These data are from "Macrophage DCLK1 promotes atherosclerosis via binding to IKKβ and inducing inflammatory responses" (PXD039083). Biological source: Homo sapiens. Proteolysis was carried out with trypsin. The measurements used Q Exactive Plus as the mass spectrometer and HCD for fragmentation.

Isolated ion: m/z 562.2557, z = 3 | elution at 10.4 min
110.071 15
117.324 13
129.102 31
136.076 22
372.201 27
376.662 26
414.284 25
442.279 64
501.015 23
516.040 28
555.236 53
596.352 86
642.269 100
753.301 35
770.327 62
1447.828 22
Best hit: LRTAPGM[Oxidation]GDQSGC[Carbamidomethyl]YR, 0.90
Mods: oxidation on M7 and carbamidomethylation on C13
Molecular formula: C67H109N23O24S2
Precursor mass error: -0.3 ppm
Share of listed intensity explained: 79%
Backbone bonds with an ion: 6 of 14
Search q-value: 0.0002
Stretches of unproven order: L1-A4, P5-G6, G8-D9, G12-R15
Fragment annotation: 642.269 -> y5 | 596.352 -> b6 | 442.279 -> b4 | 770.327 -> y6 | 555.236 -> y4 | 753.301 -> y6-NH3 | 372.201 -> b7²⁺ | 376.662 -> y6-H2O²⁺ | 414.284 -> a4 | 136.076 -> imm(Y)